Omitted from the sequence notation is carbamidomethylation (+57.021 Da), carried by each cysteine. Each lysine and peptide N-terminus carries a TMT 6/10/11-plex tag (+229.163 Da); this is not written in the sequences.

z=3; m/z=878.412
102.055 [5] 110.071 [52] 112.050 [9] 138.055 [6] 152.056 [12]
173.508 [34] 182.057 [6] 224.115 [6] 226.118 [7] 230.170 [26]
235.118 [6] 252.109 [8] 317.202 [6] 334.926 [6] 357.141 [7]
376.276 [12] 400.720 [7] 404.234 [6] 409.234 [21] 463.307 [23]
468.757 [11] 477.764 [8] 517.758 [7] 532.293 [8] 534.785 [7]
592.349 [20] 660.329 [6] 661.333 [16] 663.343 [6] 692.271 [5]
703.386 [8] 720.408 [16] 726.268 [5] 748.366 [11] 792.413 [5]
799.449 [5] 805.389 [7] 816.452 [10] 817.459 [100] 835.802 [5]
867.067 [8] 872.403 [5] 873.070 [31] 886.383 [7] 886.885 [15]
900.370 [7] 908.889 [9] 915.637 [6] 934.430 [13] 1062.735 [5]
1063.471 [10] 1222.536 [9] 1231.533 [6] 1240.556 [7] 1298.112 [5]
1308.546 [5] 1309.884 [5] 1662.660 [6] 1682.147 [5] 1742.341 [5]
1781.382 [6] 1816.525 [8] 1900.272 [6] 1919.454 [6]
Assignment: SSQESGEETGSQENHPQESK
P(correct): 99%
Modifications: only the fixed ones; Cleavages seen: 15 of 19; Protein: Secretogranin-1 (CHGB, P05060); Position in protein: 235-254; Observed mass: 2632.214 Da; Order not shown by the fragments: T9-E13
Peak assignments: imm E = 102.055, imm H = 110.071, NH-CO internal = 224.115, PQ internal = 226.118, cleaved tag = 230.170, HP internal = 235.118, NH internal = 252.109, b1 = 317.202, y1 = 376.276, y5-NH3²⁺ = 400.720, b2 = 404.234, y5²⁺ = 409.234, y2 = 463.307, y6-H2O²⁺ = 468.757, y6²⁺ = 477.764, b3 = 532.293, y7²⁺ = 534.785, y3 = 592.349, b4 = 661.333, y4-NH3 = 703.386, y4 = 720.408, b5 = 748.366, y5-H2O = 799.449, b6 = 805.389, y5 = 817.459, prec-H2O³⁺ = 872.403, b15²⁺ = 908.889, b7 = 934.430, b8 = 1063.471

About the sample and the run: The analysed material came from Homo sapiens. Recorded for this sample: material: pituitary tumour tissue; clinical group: non-functioning pituitary tumour; extract: TiO2 phosphopeptide enrichment; tmt channels: non-invasive/non-recurrent (126), invasive (127, 129), recurrent (130); fraction: bRPLC fraction 3. The protein sample was treated with trypsin for digestion. These are HCD spectra acquired on LTQ Orbitrap.